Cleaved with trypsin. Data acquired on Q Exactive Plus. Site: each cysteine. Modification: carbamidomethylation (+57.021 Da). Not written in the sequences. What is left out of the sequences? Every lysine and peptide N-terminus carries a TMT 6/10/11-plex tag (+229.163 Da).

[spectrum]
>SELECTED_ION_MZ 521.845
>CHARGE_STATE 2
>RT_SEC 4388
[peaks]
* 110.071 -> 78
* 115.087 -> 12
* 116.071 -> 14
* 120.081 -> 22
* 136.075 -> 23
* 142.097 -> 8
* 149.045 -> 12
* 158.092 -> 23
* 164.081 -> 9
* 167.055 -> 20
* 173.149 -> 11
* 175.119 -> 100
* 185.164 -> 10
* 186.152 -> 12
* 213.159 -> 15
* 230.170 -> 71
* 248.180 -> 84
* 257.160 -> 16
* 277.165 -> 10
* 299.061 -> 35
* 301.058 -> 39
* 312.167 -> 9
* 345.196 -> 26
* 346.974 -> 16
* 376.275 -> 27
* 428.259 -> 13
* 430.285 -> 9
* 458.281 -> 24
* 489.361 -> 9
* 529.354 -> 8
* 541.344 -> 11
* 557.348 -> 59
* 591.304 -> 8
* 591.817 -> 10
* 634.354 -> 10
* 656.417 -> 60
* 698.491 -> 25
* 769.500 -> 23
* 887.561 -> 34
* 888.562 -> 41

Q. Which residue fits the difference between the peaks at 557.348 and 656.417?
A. Gap: 99.069 | Match: valine (V) | Residue mass: 99.068

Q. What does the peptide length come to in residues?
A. Residues: 7.

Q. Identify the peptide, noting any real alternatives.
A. DLVVLVR, almost certain, 99%

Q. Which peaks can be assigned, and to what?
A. 158.092: y1-NH3, 175.119: y1, 230.170: intact tag, 257.160: y2-NH3, 345.196: b1, 430.285: a2, 458.281: b2, 529.354: a3, 557.348: b3, 656.417: b4, 698.491: y6, 769.500: b5

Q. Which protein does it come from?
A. Complement component C8 beta chain (C8B, F1N102), residues 422 to 428.